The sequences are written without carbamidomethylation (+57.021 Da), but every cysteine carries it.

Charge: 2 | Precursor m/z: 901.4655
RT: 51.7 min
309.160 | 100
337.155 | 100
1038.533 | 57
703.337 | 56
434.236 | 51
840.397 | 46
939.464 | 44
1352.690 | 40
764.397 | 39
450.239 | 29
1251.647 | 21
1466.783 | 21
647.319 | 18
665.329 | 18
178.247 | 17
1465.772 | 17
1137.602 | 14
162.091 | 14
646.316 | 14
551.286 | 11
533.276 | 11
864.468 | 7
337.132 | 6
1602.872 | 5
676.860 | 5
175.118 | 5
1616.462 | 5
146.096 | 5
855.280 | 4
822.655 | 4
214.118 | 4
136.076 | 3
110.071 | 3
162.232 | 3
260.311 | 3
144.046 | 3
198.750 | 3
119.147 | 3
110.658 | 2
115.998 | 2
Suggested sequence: [+26.0157]-FYITNVVVHGPDGTTR
ID confidence: good
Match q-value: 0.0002
Stretches of unproven order: F1-Y2, P11-D12, G13-T15
Ion assignments:
110.071: imm(H)
136.076: imm(Y)
146.096: a1
175.118: y1
214.118: int NV
309.160: a2
337.155: b2
434.236: y4
450.239: b3
533.276: b4-H2O
551.286: b4
646.316: y6
647.319: b5-H2O
665.329: b5
703.337: y7
764.397: b6
840.397: y8
939.464: y9
1038.533: y10
1137.602: y11
1251.647: y12
1352.690: y13
1465.772: y14
1466.783: y14 isotope

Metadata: The biological material was derived from Prevotella intermedia ATCC 25611 = DSM 20706. Conditions of this sample: strain: ATCC 25611. Protein digestion was performed with trypsin. Tandem mass spectra were obtained on Orbitrap Fusion Lumos.